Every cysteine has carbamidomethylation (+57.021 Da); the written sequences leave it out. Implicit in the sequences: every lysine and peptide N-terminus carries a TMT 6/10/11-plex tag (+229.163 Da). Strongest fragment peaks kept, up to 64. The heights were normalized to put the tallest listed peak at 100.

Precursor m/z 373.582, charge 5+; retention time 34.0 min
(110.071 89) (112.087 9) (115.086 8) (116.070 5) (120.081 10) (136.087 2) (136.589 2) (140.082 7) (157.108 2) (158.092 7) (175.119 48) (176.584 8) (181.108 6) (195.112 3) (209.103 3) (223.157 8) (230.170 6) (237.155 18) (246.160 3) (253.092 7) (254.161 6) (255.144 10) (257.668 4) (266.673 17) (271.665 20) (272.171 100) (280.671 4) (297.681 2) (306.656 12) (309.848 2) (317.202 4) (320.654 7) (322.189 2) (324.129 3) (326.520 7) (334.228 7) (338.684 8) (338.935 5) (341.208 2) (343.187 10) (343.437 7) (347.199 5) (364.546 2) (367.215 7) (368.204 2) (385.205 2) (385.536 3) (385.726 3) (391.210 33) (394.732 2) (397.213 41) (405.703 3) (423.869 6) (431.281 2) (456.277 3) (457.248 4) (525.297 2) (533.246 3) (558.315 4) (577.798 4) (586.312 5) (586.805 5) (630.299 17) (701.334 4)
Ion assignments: y1 +R (175.12), y2 +P (272.17), y2^2+ (136.59), b1 +S (317.20), b2^2+ +R (237.16), b3^2+ +S(ph) (320.65), b8^3+ (423.87), y1-18 (157.11), y1-17 (158.09), y2-18 (254.16), y2-17 (255.14), b2-17 (456.28), b3-98^2+ (271.67), b8-98^2+ (586.31), internal AH-28 (181.11), internal AH (209.10), internal HD (253.09), internal DAH (324.13), internal PNR (368.20), internal NRFD (533.25), internal PNRFD (630.30), internal PNRFDA (701.33), imm H (110.07), imm R-17 (112.09), imm F (120.08), whole tag (230.17)
Ranking:
1. SRS(ph)PNRFDAHDPR (firm)
Modified residues: phosphorylation on S3
Formula: C72[13C]4H120N26[15N]O26P
Theoretical neutral mass: 1862.8740 Da
Backbone bonds with an ion: 6 of 12
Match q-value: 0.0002
From protein: Msx2-interacting protein (SPEN, Q96T58)
Position in protein: 188-200

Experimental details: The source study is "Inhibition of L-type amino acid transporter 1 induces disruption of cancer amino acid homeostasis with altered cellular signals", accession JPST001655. The sample originates from Homo sapiens. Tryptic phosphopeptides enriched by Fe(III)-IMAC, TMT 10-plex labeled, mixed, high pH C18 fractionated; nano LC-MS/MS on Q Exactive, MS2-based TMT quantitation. Proteolysis was carried out with trypsin. The instrument was Q Exactive.